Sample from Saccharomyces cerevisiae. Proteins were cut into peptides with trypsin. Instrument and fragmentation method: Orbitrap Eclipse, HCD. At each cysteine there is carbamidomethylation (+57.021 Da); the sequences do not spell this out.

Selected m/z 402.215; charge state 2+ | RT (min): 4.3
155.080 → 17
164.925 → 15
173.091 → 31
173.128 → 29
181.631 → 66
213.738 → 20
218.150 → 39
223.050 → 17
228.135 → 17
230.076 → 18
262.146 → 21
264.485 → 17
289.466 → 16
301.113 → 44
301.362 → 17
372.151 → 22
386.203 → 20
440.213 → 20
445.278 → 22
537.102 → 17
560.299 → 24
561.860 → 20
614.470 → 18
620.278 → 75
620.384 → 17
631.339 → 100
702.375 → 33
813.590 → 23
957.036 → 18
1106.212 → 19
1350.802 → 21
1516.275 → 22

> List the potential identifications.
1) TAADNIAK [99%]

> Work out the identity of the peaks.
218.150: y2 +AK
445.278: y4 +NI
560.299: y5 +D
631.339: y6 +A
702.375: y7 +A
173.091: b2 +TA
155.080: b2-H2O
301.113: internal ADN
372.151: internal AADN